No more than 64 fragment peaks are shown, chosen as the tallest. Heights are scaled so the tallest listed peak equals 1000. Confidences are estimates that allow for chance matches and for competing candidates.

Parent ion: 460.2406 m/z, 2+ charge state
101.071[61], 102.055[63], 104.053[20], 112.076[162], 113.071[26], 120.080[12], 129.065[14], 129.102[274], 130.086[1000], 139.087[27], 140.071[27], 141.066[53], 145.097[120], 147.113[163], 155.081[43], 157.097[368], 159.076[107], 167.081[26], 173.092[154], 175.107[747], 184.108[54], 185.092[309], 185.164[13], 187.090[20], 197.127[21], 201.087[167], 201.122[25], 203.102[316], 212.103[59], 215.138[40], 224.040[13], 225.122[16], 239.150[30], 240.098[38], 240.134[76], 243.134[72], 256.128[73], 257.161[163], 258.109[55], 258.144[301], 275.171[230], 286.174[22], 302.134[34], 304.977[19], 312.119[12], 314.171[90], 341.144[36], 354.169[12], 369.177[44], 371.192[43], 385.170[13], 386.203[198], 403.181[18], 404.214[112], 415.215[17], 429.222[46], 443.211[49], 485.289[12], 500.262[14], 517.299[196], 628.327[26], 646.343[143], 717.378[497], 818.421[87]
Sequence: TTAEIEQK (99%)
Molecular formula: C38H66N10O16 | Calculated monoisotopic mass: 918.4658 Da | Matched intensity: 81% | Bond coverage: 7 of 7 | Source protein: Large ribosomal subunit protein uL29 (rpmC, P12873)
Fragment ions: 130.086 y1-NH3; 175.107 a2; 717.378 y6; 203.102 b2; 185.092 b2-H2O; 258.144 y2-NH3; 129.102 y1-H2O; 275.171 y2; 386.203 y3-H2O; 517.299 y4; 201.087 internal-AE; 257.161 y2-H2O; 147.113 y1; 173.092 internal-TA; 646.343 y5; 145.097 internal-TA-CO; 404.214 y3; 314.171 internal-AEI; 818.421 y7; 256.128 b3-H2O; 243.134 internal-EI; 102.055 immonium E; 101.071 immonium Q; 258.109 internal-EQ; 443.211 internal-AEIE; 371.192 internal-IEQ; 155.081 internal-TA-H2O; 215.138 internal-EI-CO; 240.098 internal-EQ-H2O; 302.134 internal-TAE; 628.327 y5-H2O; 403.181 b4; 415.215 internal-TAEI; 225.122 internal-EI-H2O; 385.170 b4-H2O

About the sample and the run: Sample species: Bacillus subtilis subsp. subtilis str. 168. Recorded for this sample: strain: 168. The protease here was trypsin. Mass spectrometer: Q Exactive.